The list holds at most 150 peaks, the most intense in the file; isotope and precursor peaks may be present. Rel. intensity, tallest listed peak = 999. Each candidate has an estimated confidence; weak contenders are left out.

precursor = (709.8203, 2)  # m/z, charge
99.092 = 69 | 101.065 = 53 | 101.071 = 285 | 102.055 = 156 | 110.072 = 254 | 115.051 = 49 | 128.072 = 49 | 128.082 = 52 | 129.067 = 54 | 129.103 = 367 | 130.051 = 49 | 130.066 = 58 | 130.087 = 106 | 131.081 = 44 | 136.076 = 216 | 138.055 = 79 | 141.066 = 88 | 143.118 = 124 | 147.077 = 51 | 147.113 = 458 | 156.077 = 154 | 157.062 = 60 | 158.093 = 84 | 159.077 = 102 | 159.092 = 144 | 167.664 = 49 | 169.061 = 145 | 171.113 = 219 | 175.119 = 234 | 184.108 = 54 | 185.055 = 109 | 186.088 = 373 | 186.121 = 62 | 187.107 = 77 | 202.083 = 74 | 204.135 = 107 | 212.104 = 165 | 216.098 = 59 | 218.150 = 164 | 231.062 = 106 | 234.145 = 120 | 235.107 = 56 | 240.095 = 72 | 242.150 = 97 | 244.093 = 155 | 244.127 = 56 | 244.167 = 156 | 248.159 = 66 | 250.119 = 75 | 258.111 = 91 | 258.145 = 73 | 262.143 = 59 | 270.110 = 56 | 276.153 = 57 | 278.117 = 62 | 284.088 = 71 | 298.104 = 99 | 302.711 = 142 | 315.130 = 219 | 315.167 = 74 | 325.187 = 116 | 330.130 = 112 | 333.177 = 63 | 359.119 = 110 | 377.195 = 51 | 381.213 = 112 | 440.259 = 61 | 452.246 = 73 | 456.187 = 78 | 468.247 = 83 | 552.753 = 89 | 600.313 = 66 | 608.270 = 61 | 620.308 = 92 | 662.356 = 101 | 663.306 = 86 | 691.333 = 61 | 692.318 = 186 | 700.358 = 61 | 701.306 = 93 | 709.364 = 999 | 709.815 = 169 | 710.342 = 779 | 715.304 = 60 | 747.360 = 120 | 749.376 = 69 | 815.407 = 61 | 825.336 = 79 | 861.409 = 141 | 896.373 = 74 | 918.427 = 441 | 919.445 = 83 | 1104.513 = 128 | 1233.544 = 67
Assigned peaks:
ion	m/z
imm(E)	102.06
y1-H2O	129.10
y1-NH3	130.09
y1	147.11
a2	158.09
imm(W)	159.09
b2-NH3	169.06
b2	186.09
y2-NH3	187.11
y2	204.14
b3-NH3	298.10
b3	315.13
y3-H2O	315.17
y3	333.18
y9²⁺	552.75
y5-H2O	600.31
y10-H2O²⁺	608.27
precursor-NH3²⁺	701.31
precursor²⁺	709.82
y6	747.36
y7	861.41
y8	918.43
y9	1104.51
y10	1233.54
Candidate sequences: {"ANEWGNEEREGK": 0.99}
PTMs: none; Explained intensity: 32%; Bond coverage: 8 of 11; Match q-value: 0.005; Organism: Caenorhabditis elegans; Precursor neutral mass: 1417.626 Da; Order not shown by the fragments: A1-N2, E7-R9

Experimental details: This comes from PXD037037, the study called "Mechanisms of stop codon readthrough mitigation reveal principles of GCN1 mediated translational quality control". Species in the dataset: Caenorhabditis elegans and Homo sapiens. Digestion: trypsin. Spectra were recorded on Q Exactive HF using HCD fragmentation.